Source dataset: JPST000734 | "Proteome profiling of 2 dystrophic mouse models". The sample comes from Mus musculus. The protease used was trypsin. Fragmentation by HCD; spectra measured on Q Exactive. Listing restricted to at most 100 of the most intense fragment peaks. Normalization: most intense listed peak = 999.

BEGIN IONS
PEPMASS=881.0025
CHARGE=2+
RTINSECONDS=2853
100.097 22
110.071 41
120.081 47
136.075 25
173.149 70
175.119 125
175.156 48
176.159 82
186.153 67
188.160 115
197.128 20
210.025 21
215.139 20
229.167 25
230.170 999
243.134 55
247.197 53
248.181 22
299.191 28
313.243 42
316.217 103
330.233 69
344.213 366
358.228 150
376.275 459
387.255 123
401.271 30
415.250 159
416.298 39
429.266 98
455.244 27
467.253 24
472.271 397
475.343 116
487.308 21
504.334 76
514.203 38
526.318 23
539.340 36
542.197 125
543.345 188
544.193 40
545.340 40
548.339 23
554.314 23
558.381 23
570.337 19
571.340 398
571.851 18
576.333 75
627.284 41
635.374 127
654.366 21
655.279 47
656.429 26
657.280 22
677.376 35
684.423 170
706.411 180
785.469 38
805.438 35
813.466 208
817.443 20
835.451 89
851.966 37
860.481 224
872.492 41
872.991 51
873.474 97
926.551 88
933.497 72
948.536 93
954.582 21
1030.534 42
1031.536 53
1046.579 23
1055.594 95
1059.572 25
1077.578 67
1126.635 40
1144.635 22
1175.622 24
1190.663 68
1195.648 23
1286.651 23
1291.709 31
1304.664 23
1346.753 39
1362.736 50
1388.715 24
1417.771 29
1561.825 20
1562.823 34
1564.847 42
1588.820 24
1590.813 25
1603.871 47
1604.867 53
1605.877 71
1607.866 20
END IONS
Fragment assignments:
y1 376.275
y2 475.343
y3 635.374
y4 706.411
y5 835.451
y6 948.536
y7 1077.578
y8 1190.663
y10 1346.753
b1 344.213
b2 415.250
b3 472.271
b4 571.340
b5 684.423
b6 813.466
b7 926.551
b8 1055.594
b9 1126.635
b10 1286.651
y5-H2O 817.443
y7-H2O 1059.572
b3-NH3 455.244
b4-NH3 554.314
a1 316.217
a2 387.255
a4 543.345
a5 656.429
a6 785.469
precursor-NH3^2+ 872.492
internal IE-CO 215.139
internal IE 243.134
cleaved tag 230.170
precursor-NH3^2+ isotope 872.991
Proposed sequence: [TMT6plex]-NAGVIELEAC[Carbamidomethyl]VK[TMT6plex] (0.99)
Modified residues: a TMT 6/10/11-plex tag on the N-terminus, carbamidomethylation on C10 and a TMT 6/10/11-plex tag on K12 | Formula: C71[13C]8H135N17[15N]2O23S | Calculated mass: 1759.9908 Da | Error: -0.2 ppm | Explained intensity: 61% | Precursor neutral mass: 1759.990 Da | Residues the ladder does not order: none